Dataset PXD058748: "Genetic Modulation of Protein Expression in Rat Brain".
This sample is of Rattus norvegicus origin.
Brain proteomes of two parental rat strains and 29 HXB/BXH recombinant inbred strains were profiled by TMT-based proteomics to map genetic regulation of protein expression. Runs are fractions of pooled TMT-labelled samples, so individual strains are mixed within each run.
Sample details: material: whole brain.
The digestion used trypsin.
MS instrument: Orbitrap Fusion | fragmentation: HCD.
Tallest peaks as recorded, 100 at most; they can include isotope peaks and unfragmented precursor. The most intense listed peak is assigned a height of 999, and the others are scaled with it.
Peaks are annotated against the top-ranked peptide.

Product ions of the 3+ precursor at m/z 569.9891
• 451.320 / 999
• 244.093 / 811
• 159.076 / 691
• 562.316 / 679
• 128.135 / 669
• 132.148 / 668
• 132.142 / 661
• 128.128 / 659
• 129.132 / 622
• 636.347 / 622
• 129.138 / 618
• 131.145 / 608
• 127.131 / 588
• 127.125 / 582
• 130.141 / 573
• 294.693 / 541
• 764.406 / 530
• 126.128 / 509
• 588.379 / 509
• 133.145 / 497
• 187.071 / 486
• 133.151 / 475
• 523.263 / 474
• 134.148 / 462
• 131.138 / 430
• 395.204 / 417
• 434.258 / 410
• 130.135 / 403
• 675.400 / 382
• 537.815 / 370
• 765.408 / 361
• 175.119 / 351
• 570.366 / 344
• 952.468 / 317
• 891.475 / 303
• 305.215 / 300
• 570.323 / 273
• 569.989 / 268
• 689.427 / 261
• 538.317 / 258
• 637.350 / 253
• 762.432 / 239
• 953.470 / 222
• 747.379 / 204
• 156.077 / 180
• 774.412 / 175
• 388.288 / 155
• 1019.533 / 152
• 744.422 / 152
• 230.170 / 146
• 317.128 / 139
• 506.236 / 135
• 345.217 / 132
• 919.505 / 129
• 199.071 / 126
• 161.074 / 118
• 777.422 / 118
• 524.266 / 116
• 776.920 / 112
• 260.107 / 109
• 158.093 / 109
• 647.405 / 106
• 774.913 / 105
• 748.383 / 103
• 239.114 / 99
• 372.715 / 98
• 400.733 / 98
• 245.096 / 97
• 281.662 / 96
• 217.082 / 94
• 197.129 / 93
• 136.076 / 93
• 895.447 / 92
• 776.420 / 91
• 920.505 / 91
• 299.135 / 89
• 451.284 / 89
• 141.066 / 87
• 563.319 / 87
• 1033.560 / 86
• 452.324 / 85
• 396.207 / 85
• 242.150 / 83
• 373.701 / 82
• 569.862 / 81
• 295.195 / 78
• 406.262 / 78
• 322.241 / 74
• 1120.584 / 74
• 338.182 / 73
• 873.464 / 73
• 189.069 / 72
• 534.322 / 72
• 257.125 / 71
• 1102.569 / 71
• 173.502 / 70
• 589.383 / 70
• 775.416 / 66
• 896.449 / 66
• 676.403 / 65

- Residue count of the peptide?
  9 residues long.

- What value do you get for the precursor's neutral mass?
  Subtract 1.00728 from the m/z and multiply the result by 3: 1706.945 Da.

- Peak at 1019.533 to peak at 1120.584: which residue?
  gap=101.051; residue=threonine (T); residue mass=101.048

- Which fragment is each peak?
  126.128 tag reporter, 127.125 tag reporter, 127.131 tag reporter, 128.128 tag reporter, 128.135 tag reporter, 129.132 tag reporter, 129.138 tag reporter, 130.135 tag reporter, 130.141 tag reporter, 131.138 tag reporter, 131.145 tag reporter, 132.142 tag reporter, 132.148 tag reporter, 133.145 tag reporter, 133.151 tag reporter, 134.148 tag reporter, 294.693 y2++, 295.195 y2++ 13C, 305.215 intact tag, 345.217 y3++, 400.733 y4-NH3++, 406.262 a1, 434.258 b1, 451.320 y1, 452.324 y1 13C, 534.322 a2, 562.316 b2, 563.319 b2 13C, 569.989 precursor+++, 570.323 precursor+++ 13C, 570.366 y2-H2O, 588.379 y2, 589.383 y2 13C, 647.405 a3, 675.400 b3, 676.403 b3 13C, 689.427 y3, 744.422 b4-H2O, 762.432 b4, 873.464 b5-H2O, 891.475 b5, 1019.533 b6, 1033.560 y6, 1102.569 b7-H2O, 1120.584 b7

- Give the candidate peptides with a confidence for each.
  {"[+304.2071]-EQLSEQTHK[+304.2071]": 0.99}